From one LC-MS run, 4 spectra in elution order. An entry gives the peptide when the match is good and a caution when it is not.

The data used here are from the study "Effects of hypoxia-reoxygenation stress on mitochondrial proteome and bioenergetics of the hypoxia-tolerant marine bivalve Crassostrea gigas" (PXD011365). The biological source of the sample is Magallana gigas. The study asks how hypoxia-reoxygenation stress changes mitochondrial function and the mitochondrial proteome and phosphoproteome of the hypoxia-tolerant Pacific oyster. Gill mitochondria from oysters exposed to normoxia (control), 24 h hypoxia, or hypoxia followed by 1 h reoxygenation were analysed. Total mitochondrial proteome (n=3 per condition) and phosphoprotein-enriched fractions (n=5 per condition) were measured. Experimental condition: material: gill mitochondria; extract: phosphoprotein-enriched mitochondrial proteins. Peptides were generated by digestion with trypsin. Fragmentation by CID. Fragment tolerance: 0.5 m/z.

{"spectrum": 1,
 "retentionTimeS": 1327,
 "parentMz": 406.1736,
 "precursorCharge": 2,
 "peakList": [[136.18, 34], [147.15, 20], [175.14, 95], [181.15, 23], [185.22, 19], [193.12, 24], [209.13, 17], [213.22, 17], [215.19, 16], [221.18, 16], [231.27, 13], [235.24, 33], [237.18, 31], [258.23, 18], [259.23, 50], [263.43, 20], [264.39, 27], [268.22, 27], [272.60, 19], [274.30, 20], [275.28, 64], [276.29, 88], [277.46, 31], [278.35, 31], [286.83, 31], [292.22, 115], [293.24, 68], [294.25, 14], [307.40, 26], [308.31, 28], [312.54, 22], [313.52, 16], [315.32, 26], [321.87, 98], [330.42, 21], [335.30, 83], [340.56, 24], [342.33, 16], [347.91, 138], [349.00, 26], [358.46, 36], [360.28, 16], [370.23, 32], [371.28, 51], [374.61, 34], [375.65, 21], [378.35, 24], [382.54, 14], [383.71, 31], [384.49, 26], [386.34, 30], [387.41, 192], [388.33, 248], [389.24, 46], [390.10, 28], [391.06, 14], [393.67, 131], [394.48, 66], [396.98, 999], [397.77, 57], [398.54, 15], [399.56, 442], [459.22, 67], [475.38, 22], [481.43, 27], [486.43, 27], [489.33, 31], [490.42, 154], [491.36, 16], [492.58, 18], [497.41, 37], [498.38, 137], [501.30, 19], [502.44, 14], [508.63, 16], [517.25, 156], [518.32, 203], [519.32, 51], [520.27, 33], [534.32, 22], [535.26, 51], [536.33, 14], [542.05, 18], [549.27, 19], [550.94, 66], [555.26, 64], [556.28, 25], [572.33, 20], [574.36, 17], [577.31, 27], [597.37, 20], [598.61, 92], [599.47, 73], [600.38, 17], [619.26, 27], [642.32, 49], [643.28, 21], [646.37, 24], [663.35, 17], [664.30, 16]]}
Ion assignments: nothing assigned
Peptide: unidentified

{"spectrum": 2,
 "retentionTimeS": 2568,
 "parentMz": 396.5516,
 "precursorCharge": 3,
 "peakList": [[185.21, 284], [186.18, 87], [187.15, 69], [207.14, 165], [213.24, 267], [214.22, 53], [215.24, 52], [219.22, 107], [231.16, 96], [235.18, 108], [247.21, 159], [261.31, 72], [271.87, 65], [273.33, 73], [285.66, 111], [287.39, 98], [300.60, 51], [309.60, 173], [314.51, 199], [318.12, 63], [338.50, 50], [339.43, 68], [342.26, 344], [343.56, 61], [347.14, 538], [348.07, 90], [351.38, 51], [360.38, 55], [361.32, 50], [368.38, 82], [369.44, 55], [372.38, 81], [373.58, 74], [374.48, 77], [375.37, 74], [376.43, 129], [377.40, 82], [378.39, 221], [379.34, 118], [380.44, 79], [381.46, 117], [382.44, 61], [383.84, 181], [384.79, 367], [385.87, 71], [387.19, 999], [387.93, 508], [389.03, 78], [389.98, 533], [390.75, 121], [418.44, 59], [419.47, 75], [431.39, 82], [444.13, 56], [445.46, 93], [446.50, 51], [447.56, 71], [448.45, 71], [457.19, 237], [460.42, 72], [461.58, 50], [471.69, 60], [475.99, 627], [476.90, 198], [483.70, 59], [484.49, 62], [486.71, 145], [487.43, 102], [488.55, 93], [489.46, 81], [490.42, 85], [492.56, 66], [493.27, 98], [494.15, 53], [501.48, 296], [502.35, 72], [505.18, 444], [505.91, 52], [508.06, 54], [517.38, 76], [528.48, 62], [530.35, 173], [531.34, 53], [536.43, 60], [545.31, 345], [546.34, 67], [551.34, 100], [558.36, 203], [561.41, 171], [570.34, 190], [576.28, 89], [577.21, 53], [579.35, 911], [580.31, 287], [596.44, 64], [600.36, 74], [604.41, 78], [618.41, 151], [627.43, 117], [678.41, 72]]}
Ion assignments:
y4 561.41
y5 618.41
y5++ 309.60
y6++ 387.93
y8++ 501.48
b4 570.34
b4++ 285.66
b5 627.43
b5++ 314.51
Peptide: WLNRGERTR (0.50)

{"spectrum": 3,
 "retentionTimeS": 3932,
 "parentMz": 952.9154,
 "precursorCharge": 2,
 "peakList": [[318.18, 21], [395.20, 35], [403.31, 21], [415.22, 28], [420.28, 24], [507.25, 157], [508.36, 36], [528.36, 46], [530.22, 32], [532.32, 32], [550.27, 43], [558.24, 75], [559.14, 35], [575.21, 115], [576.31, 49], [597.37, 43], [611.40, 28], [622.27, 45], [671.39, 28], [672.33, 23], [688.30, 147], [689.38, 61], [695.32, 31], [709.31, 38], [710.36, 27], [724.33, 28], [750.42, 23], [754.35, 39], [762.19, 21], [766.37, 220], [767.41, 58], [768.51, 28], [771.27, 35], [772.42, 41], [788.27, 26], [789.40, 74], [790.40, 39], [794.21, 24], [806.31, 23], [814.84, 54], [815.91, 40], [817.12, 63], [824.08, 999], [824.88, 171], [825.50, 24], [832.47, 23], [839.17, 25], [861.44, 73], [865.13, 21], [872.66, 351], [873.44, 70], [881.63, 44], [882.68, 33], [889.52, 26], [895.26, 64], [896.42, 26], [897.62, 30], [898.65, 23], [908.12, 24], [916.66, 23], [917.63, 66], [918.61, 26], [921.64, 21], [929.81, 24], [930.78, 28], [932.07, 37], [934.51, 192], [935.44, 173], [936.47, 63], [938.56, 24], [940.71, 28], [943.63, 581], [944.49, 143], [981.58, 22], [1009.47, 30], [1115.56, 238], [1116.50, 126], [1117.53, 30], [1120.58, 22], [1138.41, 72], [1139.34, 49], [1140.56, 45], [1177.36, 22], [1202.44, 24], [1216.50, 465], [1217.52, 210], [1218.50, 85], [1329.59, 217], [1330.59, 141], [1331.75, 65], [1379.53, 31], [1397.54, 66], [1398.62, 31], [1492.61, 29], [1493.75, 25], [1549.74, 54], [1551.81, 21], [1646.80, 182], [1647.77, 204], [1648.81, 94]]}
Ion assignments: nothing assigned
Peptide: no confident match

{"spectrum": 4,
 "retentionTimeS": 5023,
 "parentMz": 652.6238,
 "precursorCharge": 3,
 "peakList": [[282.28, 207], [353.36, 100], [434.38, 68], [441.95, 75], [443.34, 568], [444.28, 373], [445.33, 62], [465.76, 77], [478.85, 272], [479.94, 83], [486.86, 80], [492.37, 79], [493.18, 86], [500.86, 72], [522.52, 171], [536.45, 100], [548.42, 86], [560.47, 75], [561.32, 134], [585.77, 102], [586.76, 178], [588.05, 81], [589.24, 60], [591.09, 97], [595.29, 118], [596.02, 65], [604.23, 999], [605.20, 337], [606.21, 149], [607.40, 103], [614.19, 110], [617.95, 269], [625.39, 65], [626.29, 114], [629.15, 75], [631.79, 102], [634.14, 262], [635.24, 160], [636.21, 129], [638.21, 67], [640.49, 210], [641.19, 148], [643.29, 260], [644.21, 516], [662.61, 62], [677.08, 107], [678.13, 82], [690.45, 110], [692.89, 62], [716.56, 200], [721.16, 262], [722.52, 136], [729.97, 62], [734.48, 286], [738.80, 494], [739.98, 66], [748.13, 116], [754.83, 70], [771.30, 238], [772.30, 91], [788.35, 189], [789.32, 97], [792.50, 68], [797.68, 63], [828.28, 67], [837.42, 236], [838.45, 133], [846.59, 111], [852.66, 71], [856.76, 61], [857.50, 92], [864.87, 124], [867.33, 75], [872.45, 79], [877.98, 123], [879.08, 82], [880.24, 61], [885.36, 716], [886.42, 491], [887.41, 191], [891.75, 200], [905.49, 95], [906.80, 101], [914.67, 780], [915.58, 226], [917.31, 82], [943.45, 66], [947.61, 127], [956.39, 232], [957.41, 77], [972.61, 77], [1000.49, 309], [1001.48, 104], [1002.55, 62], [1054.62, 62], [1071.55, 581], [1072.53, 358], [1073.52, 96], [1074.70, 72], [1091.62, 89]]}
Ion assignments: nothing assigned
Peptide: not identified